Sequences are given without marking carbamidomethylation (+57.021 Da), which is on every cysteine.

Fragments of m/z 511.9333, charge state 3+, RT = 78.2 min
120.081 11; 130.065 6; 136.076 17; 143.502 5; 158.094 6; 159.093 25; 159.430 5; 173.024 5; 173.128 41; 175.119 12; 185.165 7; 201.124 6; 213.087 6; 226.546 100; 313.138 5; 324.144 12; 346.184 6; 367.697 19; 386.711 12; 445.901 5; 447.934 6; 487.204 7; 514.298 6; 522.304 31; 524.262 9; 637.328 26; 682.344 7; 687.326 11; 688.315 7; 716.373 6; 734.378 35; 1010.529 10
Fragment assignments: 173.13 [a2], 734.38 [y6], 522.30 [y4], 637.33 [y5], 159.09 [imm W], 367.70 [y6++], 136.08 [imm Y], 175.12 [y1], 324.14 [internal-WH], 120.08 [imm F], 687.33 [b5], 1010.53 [y8], 524.26 [b4], 213.09 [internal-PD], 201.12 [b2], 716.37 [y6-H2O], 158.09 [y1-NH3]
Assignment: SLWHYLPDSFIR
Match confidence: 99%
Runners-up: n/a
Theoretical neutral mass: 1532.7776 Da; Precursor error: +0.3 ppm; Matched intensity: 60%; Cleavages seen: 7 of 11; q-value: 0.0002; Neutral mass: 1532.778 Da

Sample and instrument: Biological source: Fomitopsis pinicola. Proteins were cut into peptides with trypsin. Data acquired on Orbitrap Exploris 480.